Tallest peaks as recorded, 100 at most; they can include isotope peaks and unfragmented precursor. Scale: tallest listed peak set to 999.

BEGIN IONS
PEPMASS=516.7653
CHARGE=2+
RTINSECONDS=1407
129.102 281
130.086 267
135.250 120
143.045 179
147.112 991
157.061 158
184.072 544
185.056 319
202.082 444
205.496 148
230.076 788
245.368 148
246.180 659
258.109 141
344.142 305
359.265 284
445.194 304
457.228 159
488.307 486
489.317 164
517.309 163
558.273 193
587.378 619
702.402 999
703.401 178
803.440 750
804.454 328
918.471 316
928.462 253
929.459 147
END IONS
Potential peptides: {"NDTDVEIVK": "almost certain, 99%"}
Modified residues: none | Elemental formula: C43H73N11O18 | Precursor error: +2.5 ppm | Explained intensity: 65% | Cleavages seen: 8 of 8 | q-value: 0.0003 | Neutral mass: 1031.516 Da
Matched peaks: 147.11 is y1; 246.18 is y2; 359.27 is y3; 488.31 is y4; 587.38 is y5; 702.40 is y6; 918.47 is y8; 230.08 is b2; 129.10 is y1-H2O; 130.09 is y1-NH3; 202.08 is a2; 344.14 is int. DVE; 445.19 is int. TDVE; 457.23 is int. DVEI; 703.40 is y6 13C

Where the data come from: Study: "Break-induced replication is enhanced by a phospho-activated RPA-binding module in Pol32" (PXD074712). Organisms in this study: Escherichia coli and Saccharomyces cerevisiae. Digested with trypsin. Acquisition: HCD on Orbitrap Exploris 480.